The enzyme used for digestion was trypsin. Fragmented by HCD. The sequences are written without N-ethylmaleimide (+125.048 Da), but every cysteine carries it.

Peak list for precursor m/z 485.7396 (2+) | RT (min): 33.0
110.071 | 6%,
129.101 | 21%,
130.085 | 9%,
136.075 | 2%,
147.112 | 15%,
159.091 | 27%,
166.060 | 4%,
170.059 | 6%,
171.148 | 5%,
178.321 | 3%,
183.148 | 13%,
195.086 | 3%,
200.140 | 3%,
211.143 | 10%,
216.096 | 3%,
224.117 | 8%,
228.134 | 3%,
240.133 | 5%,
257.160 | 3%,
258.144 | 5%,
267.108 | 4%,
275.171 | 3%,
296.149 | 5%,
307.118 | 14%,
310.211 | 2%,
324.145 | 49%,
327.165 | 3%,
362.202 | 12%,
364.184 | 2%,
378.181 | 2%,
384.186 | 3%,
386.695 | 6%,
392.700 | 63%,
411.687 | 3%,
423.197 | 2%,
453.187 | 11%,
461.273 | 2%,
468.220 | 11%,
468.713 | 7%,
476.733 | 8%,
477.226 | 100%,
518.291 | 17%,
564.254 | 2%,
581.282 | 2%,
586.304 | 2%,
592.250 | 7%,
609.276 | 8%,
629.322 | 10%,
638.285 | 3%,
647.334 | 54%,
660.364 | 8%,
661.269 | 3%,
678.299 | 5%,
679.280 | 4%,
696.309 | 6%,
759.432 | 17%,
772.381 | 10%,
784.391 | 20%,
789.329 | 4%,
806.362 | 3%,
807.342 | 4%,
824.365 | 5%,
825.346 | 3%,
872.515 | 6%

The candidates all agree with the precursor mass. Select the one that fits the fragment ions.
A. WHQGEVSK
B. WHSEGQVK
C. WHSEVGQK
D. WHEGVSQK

D, that is, WHEGVSQK.

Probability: 0.99
Peak assignments: y1 (147.11); y2 (275.17); y3 (362.20); y4 (461.27); y5 (518.29); y6 (647.33); y7 (784.39); y7++ (392.70); b2 (324.15); b3 (453.19); b5 (609.28); b6 (696.31); b7 (824.37); y1-H2O (129.10); y1-NH3 (130.09); y2-H2O (257.16); y2-NH3 (258.14); y6-H2O (629.32); y7-NH3++ (384.19); b6-H2O (678.30); b7-H2O (806.36); b7-NH3 (807.34); a2 (296.15); a5 (581.28); prec-H2O++ (476.73); prec-NH3++ (477.23); internal SQ (216.10); internal HE (267.11); internal HEGV (423.20); immonium H (110.07); immonium W (159.09)